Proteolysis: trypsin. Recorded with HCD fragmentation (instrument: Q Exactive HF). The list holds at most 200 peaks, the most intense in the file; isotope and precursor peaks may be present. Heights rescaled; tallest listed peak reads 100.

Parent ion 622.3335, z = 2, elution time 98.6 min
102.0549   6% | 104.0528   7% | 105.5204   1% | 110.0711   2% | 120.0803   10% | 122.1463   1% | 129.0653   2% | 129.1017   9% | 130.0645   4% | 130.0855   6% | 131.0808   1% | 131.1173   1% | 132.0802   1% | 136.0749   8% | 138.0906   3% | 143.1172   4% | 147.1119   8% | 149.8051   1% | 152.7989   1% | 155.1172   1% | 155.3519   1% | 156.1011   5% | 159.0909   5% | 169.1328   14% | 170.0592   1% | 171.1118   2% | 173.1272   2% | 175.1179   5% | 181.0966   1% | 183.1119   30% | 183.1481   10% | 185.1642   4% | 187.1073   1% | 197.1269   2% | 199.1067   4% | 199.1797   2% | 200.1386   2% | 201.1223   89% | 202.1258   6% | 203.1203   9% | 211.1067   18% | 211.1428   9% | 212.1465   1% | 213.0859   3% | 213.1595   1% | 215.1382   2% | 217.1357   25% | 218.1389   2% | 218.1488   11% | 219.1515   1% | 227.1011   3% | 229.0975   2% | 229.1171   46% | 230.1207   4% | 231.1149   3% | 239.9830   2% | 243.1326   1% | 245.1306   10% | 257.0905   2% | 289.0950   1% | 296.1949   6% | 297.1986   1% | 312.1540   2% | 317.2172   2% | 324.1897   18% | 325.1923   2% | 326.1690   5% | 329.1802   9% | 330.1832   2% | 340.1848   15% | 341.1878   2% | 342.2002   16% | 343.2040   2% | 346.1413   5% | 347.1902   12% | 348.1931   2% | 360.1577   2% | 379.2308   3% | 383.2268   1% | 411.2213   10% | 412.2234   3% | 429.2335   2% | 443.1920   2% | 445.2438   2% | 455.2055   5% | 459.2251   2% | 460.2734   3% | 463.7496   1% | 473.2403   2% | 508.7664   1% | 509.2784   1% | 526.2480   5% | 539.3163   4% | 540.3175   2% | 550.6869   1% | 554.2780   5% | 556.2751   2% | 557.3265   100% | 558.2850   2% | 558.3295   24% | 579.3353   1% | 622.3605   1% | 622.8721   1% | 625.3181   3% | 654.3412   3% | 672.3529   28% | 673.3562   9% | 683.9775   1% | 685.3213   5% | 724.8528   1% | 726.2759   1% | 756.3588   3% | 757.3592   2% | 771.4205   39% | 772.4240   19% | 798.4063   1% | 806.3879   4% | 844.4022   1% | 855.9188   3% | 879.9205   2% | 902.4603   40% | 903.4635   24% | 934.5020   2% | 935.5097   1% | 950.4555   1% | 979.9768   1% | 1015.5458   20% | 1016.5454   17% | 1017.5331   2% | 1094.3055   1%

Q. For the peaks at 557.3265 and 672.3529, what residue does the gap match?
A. The gap amounts to 115.0264; the matching residue is aspartate (D) at residue mass 115.0269.

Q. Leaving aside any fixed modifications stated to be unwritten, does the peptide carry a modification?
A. No, nothing to report.

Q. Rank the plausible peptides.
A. EVIMVDPLEAK
Confidence in the match: 99%

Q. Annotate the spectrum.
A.
- 147.1119: y1
- 218.1488: y2
- 347.1902: y3
- 460.2734: y4
- 557.3265: y5
- 672.3529: y6
- 771.4205: y7
- 902.4603: y8
- 1015.5458: y9
- 229.1171: b2
- 342.2002: b3
- 473.2403: b4
- 129.1017: y1-18
- 130.0855: y1-17
- 200.1386: y2-18
- 329.1802: y3-18
- 539.3163: y5-18
- 654.3412: y6-18
- 211.1067: b2-18
- 324.1897: b3-18
- 102.0549: a1
- 201.1223: a2
- 445.2438: a4
- 183.1481: PL-28 internal
- 185.1642: VI-28 internal
- 203.1203: MV-28 internal
- 211.1428: PL internal
- 213.0859: DP internal
- 213.1595: VI internal
- 215.1382: LE-28 internal
- 217.1357: IM-28 internal
- 231.1149: MV internal
- 243.1326: LE internal
- 245.1306: IM internal
- 312.1540: VDP internal
- 326.1690: DPL internal
- 340.1848: PLE internal
- 346.1413: MVD internal
- 411.2213: PLEA internal
- 443.1920: MVDP internal
- 459.2251: IMVD internal
- 104.0528: immonium M
- 202.1258: a2 iso1
- 212.1465: PL internal iso1
- 218.1389: IM-28 internal iso1
- 219.1515: y2 iso1
- 230.1207: b2 iso1
- 325.1923: b3-18 iso1
- 330.1832: y3-18 iso1
- 341.1878: PLE internal iso1
- 343.2040: b3 iso1
- 348.1931: y3 iso1
- 412.2234: PLEA internal iso1
- 540.3175: y5-18 iso1
- 558.3295: y5 iso1
- 673.3562: y6 iso1
- 772.4240: y7 iso1
- 903.4635: y8 iso1
- 1016.5454: y9 iso1

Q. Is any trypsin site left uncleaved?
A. None were missed.

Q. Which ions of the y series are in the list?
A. y1, y2, y3, y4, y5, y6, y7, y8 and y9.

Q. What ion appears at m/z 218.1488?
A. At m/z 218.1488: y2, corresponding to the last 2 residues (AK), charge 1+.